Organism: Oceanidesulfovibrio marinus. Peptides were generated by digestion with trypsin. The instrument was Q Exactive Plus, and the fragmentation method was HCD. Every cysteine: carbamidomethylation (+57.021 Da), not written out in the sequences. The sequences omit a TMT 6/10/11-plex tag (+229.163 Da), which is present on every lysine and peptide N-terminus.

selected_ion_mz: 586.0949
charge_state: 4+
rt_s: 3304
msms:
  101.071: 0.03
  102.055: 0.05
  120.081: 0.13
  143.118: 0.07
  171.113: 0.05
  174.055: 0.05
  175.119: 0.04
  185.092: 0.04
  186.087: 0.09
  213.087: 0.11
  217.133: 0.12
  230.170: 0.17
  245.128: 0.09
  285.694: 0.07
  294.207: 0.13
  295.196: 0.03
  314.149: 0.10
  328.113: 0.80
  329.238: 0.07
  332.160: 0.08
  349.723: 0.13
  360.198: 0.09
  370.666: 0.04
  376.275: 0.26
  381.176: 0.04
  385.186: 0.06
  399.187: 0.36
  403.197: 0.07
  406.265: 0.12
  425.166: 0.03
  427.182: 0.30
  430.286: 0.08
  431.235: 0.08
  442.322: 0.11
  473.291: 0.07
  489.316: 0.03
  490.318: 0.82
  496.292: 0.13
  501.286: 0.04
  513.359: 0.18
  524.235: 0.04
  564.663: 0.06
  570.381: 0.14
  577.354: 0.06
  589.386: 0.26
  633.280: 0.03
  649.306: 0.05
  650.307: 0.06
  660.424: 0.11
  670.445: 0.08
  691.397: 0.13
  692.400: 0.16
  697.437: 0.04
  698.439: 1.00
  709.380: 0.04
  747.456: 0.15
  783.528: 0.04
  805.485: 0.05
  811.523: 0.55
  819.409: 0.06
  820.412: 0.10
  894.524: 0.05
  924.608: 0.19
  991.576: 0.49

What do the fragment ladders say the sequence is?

With m/z 586.0949 and charge 4+, the precursor has a neutral mass of 2340.350 Da.

The y series is read from the C-terminus and starts from water plus a proton (19.018):
y1 376.275: +357.257 = K(+229.16)
y2 490.318: +114.043 = N
y3 589.386: +99.068 = V
y4 660.424: +71.038 = A
y5 747.456: +87.032 = S
y6 894.524: +147.068 = F
y7 991.576: +97.052 = P
End of the y ladder to MH+: 1349.78 = an unresolved gap

From the N-terminus, the b series, with one proton (1.007) as its origin:
b1 329.238: +328.231 = V with the terminal +229.16
b2 442.322: +113.084 = L/I
b3 513.359: +71.037 = A
b4 570.381: +57.022 = G
b5 698.439: +128.058 = Q
b6 811.523: +113.084 = L/I
b7 924.608: +113.085 = L/I

From b 924.608, y 991.576 and the neutral mass: 426.18 = an unresolved gap

So far the sequence reads VLAGQLL[426.18]PFSAVNK, with masses in place of the unread parts. Mass does not tell L from I, so L stands for either.

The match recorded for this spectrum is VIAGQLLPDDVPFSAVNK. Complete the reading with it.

426.18 Da is PDDV, whose residues add up to 426.175.
Calculated mass 2340.346 Da; observed 2340.350 Da.

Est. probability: 99%
Matched peaks: 376.275 -> y1+; 490.318 -> y2+; 589.386 -> y3+; 295.196 -> y3++; 660.424 -> y4+; 747.456 -> y5+; 894.524 -> y6+; 991.576 -> y7+; 496.292 -> y7++; 709.380 -> y11++; 329.238 -> b1+; 442.322 -> b2+; 513.359 -> b3+; 570.381 -> b4+; 698.439 -> b5+; 811.523 -> b6+; 924.608 -> b7+; 473.291 -> y2-NH3+; 670.445 -> a5+; 783.528 -> a6+; 143.118 -> int. AV-CO; 171.113 -> int. AV; 185.092 -> int. PD-CO; 186.087 -> int. GQ; 213.087 -> int. PD; 217.133 -> int. PF-CO; 245.128 -> int. PF; 314.149 -> int. PFS-H2O; 328.113 -> int. PDD; 332.160 -> int. PFS; 403.197 -> int. PFSA; 427.182 -> int. PDDV; 524.235 -> int. PDDVP; 101.071 -> imm(Q); 120.081 -> imm(F); 230.170 -> whole tag